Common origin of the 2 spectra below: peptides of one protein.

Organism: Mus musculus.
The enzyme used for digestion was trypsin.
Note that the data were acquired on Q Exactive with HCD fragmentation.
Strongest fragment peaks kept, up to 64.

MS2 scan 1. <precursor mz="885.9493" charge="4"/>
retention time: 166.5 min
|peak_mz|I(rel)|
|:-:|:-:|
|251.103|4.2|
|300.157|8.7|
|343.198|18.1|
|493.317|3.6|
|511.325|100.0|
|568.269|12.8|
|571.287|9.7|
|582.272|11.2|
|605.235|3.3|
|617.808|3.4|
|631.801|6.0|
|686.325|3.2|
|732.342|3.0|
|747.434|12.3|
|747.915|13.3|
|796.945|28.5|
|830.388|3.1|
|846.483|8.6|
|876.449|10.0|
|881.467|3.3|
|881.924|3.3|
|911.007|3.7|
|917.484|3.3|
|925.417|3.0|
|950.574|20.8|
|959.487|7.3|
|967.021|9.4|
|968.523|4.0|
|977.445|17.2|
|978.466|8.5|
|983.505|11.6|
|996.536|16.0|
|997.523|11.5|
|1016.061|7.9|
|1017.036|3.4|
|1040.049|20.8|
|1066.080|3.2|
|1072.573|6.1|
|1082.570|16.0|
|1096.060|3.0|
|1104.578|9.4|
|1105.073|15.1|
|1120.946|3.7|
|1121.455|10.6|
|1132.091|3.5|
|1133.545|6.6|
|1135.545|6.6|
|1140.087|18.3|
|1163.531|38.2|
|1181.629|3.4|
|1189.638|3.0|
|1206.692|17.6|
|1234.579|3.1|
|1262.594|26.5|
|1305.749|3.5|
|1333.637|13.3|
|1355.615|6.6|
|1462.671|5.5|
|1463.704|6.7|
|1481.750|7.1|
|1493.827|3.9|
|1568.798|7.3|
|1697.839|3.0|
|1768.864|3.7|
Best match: SYLNAHGSFWVAESGDQVVGMVGAQPVKDPPLGK - 99%
Ion assignments: 511.33 y5 | 950.57 y9 | 1206.69 y12 | 1305.75 y13 | 1493.83 y15 | 796.95 y16^2 | 846.48 y17^2 | 996.54 y20^2 | 1040.05 y21^2 | 1104.58 y22^2 | 1140.09 y23^2 | 1189.64 y24^2 | 251.10 b2 | 686.33 b6 | 830.39 b8 | 977.45 b9 | 1163.53 b10 | 582.27 b10^2 | 1262.59 b11 | 631.80 b11^2 | 1333.64 b12 | 1462.67 b13 | 925.42 b17^2 | 1697.84 b33^2 | 1096.06 y22-NH3^2 | 300.16 internal-VAE | 343.20 internal-VKD | 1105.07 y22^2 iso1

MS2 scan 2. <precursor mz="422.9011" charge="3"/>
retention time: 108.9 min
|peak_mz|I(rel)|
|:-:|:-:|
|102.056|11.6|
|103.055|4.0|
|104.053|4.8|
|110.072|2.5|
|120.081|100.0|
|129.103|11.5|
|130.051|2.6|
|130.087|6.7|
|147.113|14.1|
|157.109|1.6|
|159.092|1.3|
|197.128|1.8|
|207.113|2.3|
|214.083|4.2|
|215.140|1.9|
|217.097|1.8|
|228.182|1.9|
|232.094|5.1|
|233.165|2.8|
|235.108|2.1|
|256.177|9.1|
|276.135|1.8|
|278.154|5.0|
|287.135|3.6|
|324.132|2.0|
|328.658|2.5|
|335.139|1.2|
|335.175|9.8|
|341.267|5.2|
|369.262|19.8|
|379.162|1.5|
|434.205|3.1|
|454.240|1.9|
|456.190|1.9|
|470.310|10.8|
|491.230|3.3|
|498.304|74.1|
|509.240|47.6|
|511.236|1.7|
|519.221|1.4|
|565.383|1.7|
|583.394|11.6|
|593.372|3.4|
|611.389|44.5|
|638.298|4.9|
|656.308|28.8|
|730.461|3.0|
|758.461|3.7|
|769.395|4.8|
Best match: RVLELFSSGMK - 99%
Ion assignments: 147.11 y1 | 278.15 y2 | 335.18 y3 | 509.24 y5 | 656.31 y6 | 328.66 y6^2 | 769.40 y7 | 256.18 b2 | 369.26 b3 | 498.30 b4 | 611.39 b5 | 758.46 b6 | 129.10 y1-H2O | 130.09 y1-NH3 | 491.23 y5-H2O | 638.30 y6-H2O | 228.18 a2 | 341.27 a3 | 470.31 a4 | 583.39 a5 | 730.46 a6 | 207.11 internal-FS-CO | 214.08 internal-SSG-H2O | 217.10 internal-FS-H2O | 232.09 internal-SSG | 235.11 internal-FS | 379.16 internal-FSSG | 102.06 immonium E | 104.05 immonium M | 120.08 immonium F

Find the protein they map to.
N-acetyltransferase family 8 member 2 (Nat8f2, Q8CHQ9).

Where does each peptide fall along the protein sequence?
RVLELFSSGMK (16-26), SYLNAHGSFWVAESGDQVVGMVGAQPVKDPPLGK (100-133).

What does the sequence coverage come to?
Residues covered: 45; residues in the protein: 238; coverage: 19%.